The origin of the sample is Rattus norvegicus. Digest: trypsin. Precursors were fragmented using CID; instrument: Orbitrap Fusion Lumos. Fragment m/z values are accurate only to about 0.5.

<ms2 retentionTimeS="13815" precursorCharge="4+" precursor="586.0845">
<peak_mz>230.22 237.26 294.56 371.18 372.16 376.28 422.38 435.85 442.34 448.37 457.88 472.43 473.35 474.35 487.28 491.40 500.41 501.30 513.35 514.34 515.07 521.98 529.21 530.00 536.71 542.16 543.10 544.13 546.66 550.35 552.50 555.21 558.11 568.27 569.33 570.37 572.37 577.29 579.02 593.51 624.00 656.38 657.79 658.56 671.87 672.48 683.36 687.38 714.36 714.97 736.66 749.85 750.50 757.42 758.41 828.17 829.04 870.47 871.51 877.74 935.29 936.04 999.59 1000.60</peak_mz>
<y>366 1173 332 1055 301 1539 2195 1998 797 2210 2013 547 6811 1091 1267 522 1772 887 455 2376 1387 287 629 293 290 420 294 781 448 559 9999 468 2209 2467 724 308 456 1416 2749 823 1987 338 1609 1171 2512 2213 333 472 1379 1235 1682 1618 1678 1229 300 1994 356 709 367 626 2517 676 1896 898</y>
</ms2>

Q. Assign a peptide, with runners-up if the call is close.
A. [TMT6plex]-ALVDELEWEIARVDPK[TMT6plex]
Est. probability: 99%

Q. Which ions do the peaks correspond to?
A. 237.26 = y2++; 376.28 = y1; 422.38 = y5++; 457.88 = y6++; 473.35 = y2; 474.35 = y2 isotope; 513.35 = b3; 514.34 = y7++; 579.02 = y8++; 593.51 = b8++; 657.79 = b9++; 671.87 = y9++; 687.38 = y4; 714.36 = b10++; 736.66 = y10++; 749.85 = b11++; 757.42 = b5; 758.41 = b5 isotope; 828.17 = b12++; 870.47 = b6; 871.51 = b6 isotope; 877.74 = b13++; 935.29 = b14++; 999.59 = b7; 1000.60 = b7 isotope

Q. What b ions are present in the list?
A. b3, b5, b6, b7, b8, b9, b10, b11, b12, b13 and b14.

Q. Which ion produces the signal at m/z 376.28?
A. m/z 376.28 is identified as y1, representing the last residue (K), charge 1+.

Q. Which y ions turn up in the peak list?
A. y1, y2, y4, y5, y6, y7, y8, y9 and y10.